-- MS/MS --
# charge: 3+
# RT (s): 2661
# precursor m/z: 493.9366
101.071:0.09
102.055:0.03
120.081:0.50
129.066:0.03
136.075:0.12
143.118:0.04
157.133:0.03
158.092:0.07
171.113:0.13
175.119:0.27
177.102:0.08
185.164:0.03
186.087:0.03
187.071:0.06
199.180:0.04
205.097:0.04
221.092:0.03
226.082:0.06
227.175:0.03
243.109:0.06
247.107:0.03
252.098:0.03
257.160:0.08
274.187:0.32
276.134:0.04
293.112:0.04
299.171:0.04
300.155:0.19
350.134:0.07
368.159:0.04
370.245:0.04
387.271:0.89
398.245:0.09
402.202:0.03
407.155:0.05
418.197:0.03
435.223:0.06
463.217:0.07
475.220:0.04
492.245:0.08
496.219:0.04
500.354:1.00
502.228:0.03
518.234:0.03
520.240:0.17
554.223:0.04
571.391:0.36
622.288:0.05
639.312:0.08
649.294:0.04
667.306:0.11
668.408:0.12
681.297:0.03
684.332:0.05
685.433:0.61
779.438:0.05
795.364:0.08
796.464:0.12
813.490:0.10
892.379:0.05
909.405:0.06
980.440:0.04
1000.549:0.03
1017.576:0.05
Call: LGEYGFQNALIVR
Assignment confidence: very likely
Runners-up: LGEYGFQNAILVR (long shot)
PTMs: none
Chemical formula: C68H106N18O19
Calculated monoisotopic mass: 1478.7882 Da
Error: -0.1 ppm
Matched intensity: 91%
Backbone bonds with an ion: 11 of 12
Peak identities (best match): 101.07 [immonium Q] | 102.06 [immonium E] | 120.08 [immonium F] | 136.08 [immonium Y] | 143.12 [a2] | 158.09 [y1-17] | 171.11 [b2] | 175.12 [y1] | 177.10 [int. GF-28] | 186.09 [int. NA] | 187.07 [int. GE] | 199.18 [int. LI-28] | 205.10 [int. GF] | 221.09 [int. YG] | 227.18 [int. LI] | 243.11 [int. QN] | 257.16 [y2-17] | 274.19 [y2] | 276.13 [int. FQ] | 293.11 [int. EY] | 299.17 [int. NAL] | 300.16 [b3] | 350.13 [int. GEY] | 368.16 [int. YGF] | 370.25 [y3-17] | 387.27 [y3] | 407.16 [int. GEYG] | 435.22 [a4] | 463.22 [b4] | 492.25 [a5] | 496.22 [int. YGFQ] | 500.35 [y4] | 502.23 [b5-18] | 520.24 [b5] | 571.39 [y5] | 639.31 [a6] | 649.29 [b6-18] | 667.31 [b6] | 668.41 [y6-17] | 685.43 [y6] | 795.36 [b7] | 796.46 [y7-17] | 813.49 [y7] | 892.38 [b8-17] | 909.41 [b8] | 980.44 [b9] | 1000.55 [y9-17] | 1017.58 [y9]

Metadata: Sample: Mus musculus. Protein cleavage by trypsin. Instrument: Orbitrap Eclipse (fragmentation by HCD).